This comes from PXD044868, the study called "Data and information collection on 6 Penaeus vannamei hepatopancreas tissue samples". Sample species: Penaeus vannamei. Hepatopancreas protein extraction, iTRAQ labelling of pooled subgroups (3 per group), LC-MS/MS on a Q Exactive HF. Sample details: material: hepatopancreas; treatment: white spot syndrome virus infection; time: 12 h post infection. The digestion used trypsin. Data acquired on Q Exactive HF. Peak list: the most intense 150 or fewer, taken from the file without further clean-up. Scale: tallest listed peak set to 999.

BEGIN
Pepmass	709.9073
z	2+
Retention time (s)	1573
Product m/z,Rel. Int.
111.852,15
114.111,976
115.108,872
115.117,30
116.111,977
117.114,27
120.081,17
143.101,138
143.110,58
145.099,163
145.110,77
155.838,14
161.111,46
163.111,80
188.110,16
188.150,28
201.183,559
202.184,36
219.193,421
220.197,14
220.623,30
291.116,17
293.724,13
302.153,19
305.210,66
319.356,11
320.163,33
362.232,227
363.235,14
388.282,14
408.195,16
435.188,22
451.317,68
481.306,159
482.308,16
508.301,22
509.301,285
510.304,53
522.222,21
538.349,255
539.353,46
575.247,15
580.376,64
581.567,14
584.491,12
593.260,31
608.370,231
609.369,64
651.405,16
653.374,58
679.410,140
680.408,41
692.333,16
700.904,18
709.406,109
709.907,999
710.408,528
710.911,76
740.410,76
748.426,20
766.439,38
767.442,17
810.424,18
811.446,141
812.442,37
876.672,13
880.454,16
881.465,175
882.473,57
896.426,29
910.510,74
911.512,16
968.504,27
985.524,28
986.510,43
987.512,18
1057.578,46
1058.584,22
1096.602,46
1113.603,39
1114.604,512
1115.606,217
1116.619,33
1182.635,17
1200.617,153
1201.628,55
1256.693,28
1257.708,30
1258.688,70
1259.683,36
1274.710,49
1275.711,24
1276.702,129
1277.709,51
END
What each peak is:
reporter ion	114.111
reporter ion	115.108
reporter ion	115.117
reporter ion	116.111
reporter ion	117.114
cleaved tag	305.210
b1	362.232
b1 M+1	363.235
y1	451.317
a2	481.306
a2 M+1	482.308
b2	509.301
b2 M+1	510.304
y2	538.349
y2 M+1	539.353
a3	580.376
b3	608.370
b3 M+1	609.369
y3	653.374
b4	679.410
b4 M+1	680.408
parent-H2O^2+	700.904
parent^2+	709.907
parent^2+ M+1	710.408
parent^2+ M+2	710.911
y4	740.410
b5-H2O	748.426
b5	766.439
b5 M+1	767.442
y5	811.446
b6	881.465
b6 M+1	882.473
y6	910.510
y6 M+1	911.512
b7	968.504
y7	1057.578
y7 M+1	1058.584
Proposed peptides:
* [+304.2054]-GFVASDSK[+304.2054] (confidence 0.99)
Modified residues: an iTRAQ 8-plex tag on the N-terminus and an iTRAQ 8-plex tag on K8 | Molecular formula: C49[13C]14H103N15[15N]2O19 | Calculated monoisotopic mass: 1417.8027 Da | Explained intensity: 65% | Bond coverage: 7 of 7 | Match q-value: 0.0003 | Observed mass: 1417.800 Da | Order not shown by the fragments: none